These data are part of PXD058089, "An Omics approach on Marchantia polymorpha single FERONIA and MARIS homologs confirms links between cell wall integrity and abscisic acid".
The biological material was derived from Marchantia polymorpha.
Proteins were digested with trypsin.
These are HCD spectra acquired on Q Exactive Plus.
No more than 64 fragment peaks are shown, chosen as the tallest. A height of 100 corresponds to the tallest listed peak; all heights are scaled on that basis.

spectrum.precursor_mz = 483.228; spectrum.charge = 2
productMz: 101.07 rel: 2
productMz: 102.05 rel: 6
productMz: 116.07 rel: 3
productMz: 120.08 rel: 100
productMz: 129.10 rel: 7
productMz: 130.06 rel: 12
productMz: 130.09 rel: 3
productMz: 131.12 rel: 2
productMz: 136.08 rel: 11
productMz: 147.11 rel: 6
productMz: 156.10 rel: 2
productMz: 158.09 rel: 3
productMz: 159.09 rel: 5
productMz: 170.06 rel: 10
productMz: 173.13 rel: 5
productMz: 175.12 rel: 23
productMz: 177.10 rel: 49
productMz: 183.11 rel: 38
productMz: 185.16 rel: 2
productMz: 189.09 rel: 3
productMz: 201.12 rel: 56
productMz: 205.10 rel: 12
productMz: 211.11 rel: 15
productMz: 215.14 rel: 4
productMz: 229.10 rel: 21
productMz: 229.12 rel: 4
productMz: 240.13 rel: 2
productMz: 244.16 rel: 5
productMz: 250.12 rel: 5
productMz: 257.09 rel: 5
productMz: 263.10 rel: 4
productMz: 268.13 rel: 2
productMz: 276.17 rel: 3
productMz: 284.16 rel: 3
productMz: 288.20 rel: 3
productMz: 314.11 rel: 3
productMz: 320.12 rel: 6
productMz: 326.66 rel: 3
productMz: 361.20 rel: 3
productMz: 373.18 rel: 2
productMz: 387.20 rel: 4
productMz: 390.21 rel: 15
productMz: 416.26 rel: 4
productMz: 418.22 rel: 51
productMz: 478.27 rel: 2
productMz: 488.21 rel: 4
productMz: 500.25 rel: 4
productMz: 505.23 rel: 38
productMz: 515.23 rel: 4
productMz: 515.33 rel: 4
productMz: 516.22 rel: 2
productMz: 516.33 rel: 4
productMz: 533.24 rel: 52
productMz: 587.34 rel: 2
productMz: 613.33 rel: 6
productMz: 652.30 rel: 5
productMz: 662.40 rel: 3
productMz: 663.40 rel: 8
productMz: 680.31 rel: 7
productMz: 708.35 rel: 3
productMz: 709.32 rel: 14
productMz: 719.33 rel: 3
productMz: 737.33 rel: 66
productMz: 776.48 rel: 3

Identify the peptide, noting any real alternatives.
1) EVGFDGWR	0.99

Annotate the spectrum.
175.12 y1 +R, 361.20 y2 +W, 418.22 y3 +G, 533.24 y4 +D, 680.31 y5 +F, 737.33 y6 +G, 229.12 b2 +EV, 158.09 y1-NH3, 515.23 y4-H2O, 516.22 y4-NH3, 719.33 y6-H2O, 211.11 b2-H2O, 268.13 b3-H2O, 102.05 a1, 201.12 a2, 177.10 internal GF-CO, 205.10 internal GF, 263.10 internal FD, 320.12 internal GFD, 120.08 imm. F, 159.09 imm. W